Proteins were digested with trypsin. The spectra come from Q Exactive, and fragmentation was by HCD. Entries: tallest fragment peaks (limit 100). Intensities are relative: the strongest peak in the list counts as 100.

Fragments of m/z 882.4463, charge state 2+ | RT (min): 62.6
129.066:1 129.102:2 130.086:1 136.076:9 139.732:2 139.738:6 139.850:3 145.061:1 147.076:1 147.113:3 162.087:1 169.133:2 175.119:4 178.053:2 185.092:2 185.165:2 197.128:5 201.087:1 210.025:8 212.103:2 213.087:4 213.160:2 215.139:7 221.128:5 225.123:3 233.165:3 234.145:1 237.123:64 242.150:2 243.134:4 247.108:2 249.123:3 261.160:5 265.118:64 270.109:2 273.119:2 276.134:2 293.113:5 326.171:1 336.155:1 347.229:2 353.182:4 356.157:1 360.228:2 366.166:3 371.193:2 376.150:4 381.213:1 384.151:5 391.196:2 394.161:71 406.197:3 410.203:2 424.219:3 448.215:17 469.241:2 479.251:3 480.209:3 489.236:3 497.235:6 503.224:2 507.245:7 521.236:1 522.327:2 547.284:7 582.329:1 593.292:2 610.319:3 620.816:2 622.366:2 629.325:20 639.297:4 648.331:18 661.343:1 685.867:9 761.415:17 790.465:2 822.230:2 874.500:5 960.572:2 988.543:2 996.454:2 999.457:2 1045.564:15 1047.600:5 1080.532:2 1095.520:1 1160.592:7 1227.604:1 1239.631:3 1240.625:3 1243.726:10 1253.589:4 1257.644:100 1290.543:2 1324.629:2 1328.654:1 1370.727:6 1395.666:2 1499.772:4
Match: TYELPDGNIITVGSER
Confidence in the match: very high, 99%
Modifications: none
Cleavages seen: 13 of 15
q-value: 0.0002
Measured neutral mass: 1762.878 Da
Residues whose order the peaks leave open: T1-Y2, S14-E15
Fragment assignments:
  1257.644 y12
  394.161 b3
  237.123 a2
  265.118 b2
  629.325 y12++
  648.331 y6
  448.215 y4
  761.415 y7
  1045.564 y10
  136.076 imm Y
  685.867 y13++
  507.245 b4
  215.139 IT internal
  547.284 y5
  1160.592 y11
  1370.727 y13
  497.235 PDGNI internal
  874.500 y8
  384.151 PDGN internal
  293.113 YE internal
  197.128 IT-H2O internal
  243.134 EL internal
  1499.772 y14
  376.150 b3-H2O
  175.119 y1
  213.087 PD internal
  610.319 PDGNII internal
  406.197 YEL internal
  479.251 a4
  1240.625 y12-NH3
  489.236 b4-H2O
  366.166 a3
  225.123 EL-H2O internal
  1239.631 y12-H2O
  988.543 y9
  247.108 b2-H2O
  620.816 y12-NH3++
  270.109 PDG internal
  391.196 y3
  185.092 PD-CO internal
  145.061 GS internal
  326.171 LPD internal